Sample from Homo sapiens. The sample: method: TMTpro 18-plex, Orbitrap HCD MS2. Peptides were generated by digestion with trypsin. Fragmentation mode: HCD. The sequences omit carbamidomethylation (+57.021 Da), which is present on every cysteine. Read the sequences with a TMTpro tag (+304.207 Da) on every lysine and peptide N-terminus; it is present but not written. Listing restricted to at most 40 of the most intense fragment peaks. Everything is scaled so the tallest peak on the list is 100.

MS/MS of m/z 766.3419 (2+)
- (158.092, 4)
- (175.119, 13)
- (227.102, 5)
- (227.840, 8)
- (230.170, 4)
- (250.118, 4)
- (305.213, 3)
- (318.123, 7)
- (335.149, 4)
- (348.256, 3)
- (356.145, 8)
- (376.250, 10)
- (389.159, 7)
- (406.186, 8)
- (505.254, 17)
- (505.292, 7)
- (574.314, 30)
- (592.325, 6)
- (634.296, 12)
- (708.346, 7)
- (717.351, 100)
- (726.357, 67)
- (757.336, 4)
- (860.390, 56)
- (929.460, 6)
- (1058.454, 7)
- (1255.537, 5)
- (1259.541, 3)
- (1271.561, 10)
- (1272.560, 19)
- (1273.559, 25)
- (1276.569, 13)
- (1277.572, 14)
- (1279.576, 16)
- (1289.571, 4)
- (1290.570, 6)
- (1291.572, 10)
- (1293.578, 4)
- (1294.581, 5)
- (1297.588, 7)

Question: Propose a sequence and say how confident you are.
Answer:
1. AES[Phospho]PEEVACR, probability 0.99

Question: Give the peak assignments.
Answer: p-H3PO4 2+ = 717.351; y(7) = 860.390; b(3)-H3PO4 = 574.314; y(4) = 505.254; y(1) = 175.119; y(5) = 634.296; b(1) = 376.250; y(3) = 406.186; internal PEE = 356.145; b(2) = 505.292; y(3)-NH3 = 389.159; y(2)-NH3 = 318.123; y(9)-H3PO4 = 1058.454; internal PE = 227.102; p-H2O 2+ = 757.336; y(1)-NH3 = 158.092; y(2) = 335.149; cleaved tag = 305.213; a(1) = 348.256

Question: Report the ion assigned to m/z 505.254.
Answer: The peak at m/z 505.254 is y(4): the last 4 residues (VACR), charge 1+.

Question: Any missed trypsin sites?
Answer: None present.

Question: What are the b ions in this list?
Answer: b1 and b2.